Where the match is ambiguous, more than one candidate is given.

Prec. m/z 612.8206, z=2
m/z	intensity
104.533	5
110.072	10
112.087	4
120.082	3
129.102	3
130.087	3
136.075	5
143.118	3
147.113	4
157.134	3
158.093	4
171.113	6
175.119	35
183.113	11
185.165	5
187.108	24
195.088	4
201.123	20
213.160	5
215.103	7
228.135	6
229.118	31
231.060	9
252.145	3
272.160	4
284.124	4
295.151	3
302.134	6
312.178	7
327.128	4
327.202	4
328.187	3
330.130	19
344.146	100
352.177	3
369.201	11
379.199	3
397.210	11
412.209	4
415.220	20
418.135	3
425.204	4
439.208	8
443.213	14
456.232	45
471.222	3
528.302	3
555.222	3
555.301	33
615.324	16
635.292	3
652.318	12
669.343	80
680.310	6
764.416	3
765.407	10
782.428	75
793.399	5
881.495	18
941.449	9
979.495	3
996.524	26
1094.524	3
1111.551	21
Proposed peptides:
#1 IDDVLNVSGHR 0.99
Modifications: none | Theoretical neutral mass: 1223.6258 Da | Error: +0.7 ppm | Intensity explained: 82% | Taxon: Bordetella bronchiseptica | Order not fixed by the main ion series: none
Ions assigned:
175.119 → y1
312.178 → y2
369.201 → y3
456.232 → y4
555.301 → y5
669.343 → y6
782.428 → y7
881.495 → y8
996.524 → y9
1111.551 → y10
229.118 → b2
344.146 → b3
443.213 → b4
158.093 → y1-NH3
295.151 → y2-NH3
352.177 → y3-NH3
439.208 → y4-NH3
764.416 → y7-H2O
765.407 → y7-NH3
979.495 → y9-NH3
1094.524 → y10-NH3
425.204 → b4-H2O
201.123 → a2
415.220 → a4
185.165 → int. VL-CO
187.108 → int. VS
195.088 → int. GH
213.160 → int. VL
215.103 → int. DV
228.135 → int. LN
231.060 → int. DD
327.202 → int. VLN
328.187 → int. DVL
330.130 → int. DDV
110.072 → immonium H
112.087 → immonium R-NH3

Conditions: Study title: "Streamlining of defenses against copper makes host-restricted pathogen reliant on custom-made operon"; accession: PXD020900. Source species: Bordetella bronchiseptica. enzyme=trypsin. Which instrument? Q Exactive.